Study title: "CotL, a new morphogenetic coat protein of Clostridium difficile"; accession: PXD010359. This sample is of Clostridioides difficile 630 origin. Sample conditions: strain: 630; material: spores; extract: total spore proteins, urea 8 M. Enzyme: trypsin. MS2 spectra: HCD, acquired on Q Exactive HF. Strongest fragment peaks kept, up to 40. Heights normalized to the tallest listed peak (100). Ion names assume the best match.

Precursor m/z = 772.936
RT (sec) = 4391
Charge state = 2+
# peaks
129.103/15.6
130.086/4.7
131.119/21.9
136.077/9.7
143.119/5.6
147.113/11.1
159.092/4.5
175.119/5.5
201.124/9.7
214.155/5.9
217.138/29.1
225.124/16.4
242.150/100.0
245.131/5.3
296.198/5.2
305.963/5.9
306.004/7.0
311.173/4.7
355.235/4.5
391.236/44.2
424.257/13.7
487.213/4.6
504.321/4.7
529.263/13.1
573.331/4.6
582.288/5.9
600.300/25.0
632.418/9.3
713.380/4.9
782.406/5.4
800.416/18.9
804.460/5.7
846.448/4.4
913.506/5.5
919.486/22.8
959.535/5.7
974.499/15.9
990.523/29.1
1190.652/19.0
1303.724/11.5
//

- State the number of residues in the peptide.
  The peptide has 14 residues.

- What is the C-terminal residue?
  Residue: lysine (K).

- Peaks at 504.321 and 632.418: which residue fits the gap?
  Between the peaks lies a gap of 128.097, matching lysine (K), for which the residue mass is 128.095.

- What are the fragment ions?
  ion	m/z
y1+	147.113
y3+	391.236
y4+	504.321
y5+	632.418
y7+	804.460
y8+	919.486
y9+	990.523
y11+	1190.652
y12+	1303.724
b2+	242.150
b3+	355.235
y1-H2O+	129.103
y1-NH3+	130.086
b2-NH3+	225.124
b4-H2O+	424.257
a2+	214.155
int. IS	201.124
int. PF	245.131

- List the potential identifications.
  LQISIAN[Deamidated]GDKIPFK
Est. probability: 0.99

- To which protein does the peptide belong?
  Biotin carboxylase (accC, Q187P8), residues 311 to 324.